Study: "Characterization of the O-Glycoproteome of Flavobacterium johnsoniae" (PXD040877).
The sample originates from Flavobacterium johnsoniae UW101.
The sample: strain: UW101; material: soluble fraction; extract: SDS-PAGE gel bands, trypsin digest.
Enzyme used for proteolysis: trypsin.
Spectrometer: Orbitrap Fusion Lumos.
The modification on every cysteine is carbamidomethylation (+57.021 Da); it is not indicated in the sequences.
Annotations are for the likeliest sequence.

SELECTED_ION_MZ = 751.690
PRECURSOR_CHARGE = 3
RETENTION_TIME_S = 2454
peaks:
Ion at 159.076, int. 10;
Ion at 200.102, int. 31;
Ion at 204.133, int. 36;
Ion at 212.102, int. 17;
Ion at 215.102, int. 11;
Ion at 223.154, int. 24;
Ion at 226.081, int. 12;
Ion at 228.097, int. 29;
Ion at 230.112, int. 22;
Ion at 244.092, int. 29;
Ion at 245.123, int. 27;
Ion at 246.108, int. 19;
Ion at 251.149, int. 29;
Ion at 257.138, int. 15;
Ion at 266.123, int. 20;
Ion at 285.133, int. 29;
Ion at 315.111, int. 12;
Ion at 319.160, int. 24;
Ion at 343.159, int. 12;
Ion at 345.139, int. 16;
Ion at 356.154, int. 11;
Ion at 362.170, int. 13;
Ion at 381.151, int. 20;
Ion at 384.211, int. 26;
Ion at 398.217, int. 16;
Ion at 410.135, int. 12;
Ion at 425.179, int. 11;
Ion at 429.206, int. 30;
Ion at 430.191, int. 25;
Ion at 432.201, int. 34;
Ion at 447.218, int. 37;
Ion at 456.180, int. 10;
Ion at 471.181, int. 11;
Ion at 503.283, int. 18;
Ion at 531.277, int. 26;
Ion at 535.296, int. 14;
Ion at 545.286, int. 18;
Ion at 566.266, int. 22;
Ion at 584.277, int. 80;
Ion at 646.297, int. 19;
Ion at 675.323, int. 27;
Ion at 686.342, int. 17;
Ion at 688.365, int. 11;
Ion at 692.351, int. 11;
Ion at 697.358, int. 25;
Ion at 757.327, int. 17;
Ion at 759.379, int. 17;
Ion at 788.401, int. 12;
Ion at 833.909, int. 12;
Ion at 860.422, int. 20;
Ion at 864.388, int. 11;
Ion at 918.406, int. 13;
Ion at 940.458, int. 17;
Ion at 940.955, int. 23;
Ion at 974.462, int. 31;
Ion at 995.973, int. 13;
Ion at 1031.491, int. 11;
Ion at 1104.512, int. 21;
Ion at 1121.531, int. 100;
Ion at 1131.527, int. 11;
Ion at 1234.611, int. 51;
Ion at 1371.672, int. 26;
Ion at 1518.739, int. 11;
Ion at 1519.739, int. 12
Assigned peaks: 159.076 internal GT; 204.133 y2; 212.102 internal TQ-H2O; 215.102 internal DV; 223.154 internal HI-CO; 228.097 b3-H2O; 230.112 internal TQ; 244.092 internal QD; 246.108 b3; 251.149 internal HI; 257.138 internal FH-CO; 266.123 internal HQ; 285.133 internal FH; 319.160 y3; 343.159 internal QDV; 345.139 internal TQD; 356.154 b4-H2O; 362.170 internal DVF; 381.151 internal HQN[Deamidated]; 398.217 internal FHI; 425.179 internal FNY; 429.206 y4-H2O; 430.191 y4-NH3; 432.201 internal FFH; 447.218 y4; 471.181 b5-H2O; 545.286 internal FFHI; 584.277 y5; 686.342 y11^2+; 697.358 y6; 860.422 y7; 864.388 b8-H2O; 940.458 y15^2+; 940.955 y15^2+ isotope; 974.462 y8; 995.973 y16-NH3^2+; 1104.512 y9-NH3; 1121.531 y9; 1234.611 y10; 1371.672 y11; 1518.739 y12; 1519.739 y12 isotope
Match: SGTQDVFFHIFNYLHQN[Deamidated]GK (confidence 99%)
Modified residues: deamidation on N17 | Elemental formula: C104H145N27O30 | Monoisotopic mass: 2252.0651 Da | Bonds covered: 13 of 18 | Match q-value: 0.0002 | Source protein: Chromosomal replication initiator protein DnaA (dnaA, A5FP28) | Protein positions: 252-270 | Residues the ladder does not order: S1-T3, D5-F7, G18-K19